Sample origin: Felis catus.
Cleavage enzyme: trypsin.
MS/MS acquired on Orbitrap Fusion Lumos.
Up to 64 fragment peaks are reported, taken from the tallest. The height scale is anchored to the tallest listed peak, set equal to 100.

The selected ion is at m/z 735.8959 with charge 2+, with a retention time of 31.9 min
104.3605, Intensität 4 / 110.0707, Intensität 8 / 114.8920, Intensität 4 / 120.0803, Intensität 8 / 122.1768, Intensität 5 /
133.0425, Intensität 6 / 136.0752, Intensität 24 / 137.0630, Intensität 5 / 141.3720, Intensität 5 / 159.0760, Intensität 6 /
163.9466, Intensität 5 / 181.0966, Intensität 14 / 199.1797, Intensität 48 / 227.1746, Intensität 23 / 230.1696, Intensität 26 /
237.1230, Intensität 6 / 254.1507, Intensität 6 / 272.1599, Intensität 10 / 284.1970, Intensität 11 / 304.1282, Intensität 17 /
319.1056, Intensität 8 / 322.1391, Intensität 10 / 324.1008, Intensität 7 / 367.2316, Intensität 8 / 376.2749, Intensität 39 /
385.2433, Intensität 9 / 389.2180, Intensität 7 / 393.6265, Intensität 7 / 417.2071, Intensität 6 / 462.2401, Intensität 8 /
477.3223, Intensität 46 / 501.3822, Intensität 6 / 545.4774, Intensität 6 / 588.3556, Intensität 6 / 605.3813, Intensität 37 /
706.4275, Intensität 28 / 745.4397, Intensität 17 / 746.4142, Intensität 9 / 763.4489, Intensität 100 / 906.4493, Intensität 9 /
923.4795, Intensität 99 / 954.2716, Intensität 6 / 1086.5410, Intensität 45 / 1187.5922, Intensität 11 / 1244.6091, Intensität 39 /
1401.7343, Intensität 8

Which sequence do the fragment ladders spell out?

From precursor m/z 735.8959 and charge 2+, the neutral mass comes to 1469.777 Da.

y series (read from the C-terminus; start 19.018, water plus a proton):
y1 376.2749: +357.2571 = K(+229.16)
y2 477.3223: +101.0474 = T
y3 605.3813: +128.0590 = Q
y4 706.4275: +101.0462 = T
y5 763.4489: +57.0214 = G
y6 923.4795: +160.0306 = C(+57.02)
y7 1086.5410: +163.0615 = Y
y8 1187.5922: +101.0512 = T
y9 1244.6091: +57.0169 = G
Interval from the last y ion to the full peptide (MH+): 226.18 = maybe L/I + L/I

The b-ion series, read from the N-terminus, with a start of 1.007 (one proton):
b2 227.1746: +226.1673 = maybe L/I + L/I
b3 284.1970: +57.0224 = G
b4 385.2433: +101.0463 = T

Putting the steps together: [gap 226.1673]GTYC(cam)GTQTK(tmt). This is not a full sequence.

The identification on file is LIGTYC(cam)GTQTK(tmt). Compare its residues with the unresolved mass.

LI accounts for the 226.1673 gap (calc. 226.168).
Its calculated mass is 1469.775 Da, and the precursor gives 1469.777.

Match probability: 99%
Ions assigned: 133.0425: immonium C(cam), 136.0752: immonium Y, 159.0760: internal GT, 199.1797: a2, 227.1746: b2, 230.1696: cleaved tag, 254.1507: internal IGT-H2O, 272.1599: internal IGT, 284.1970: b3, 304.1282: internal GTY-H2O, 319.1056: internal C(cam)GT, 322.1391: internal GTY, 324.1008: internal YC(cam), 367.2316: b4-H2O, 376.2749: y1, 385.2433: b4, 462.2401: y6++, 477.3223: y2, 588.3556: y3-NH3, 605.3813: y3, 706.4275: y4, 745.4397: y5-H2O, 763.4489: y5, 906.4493: y6-NH3, 923.4795: y6, 1086.5410: y7, 1187.5922: y8, 1244.6091: y9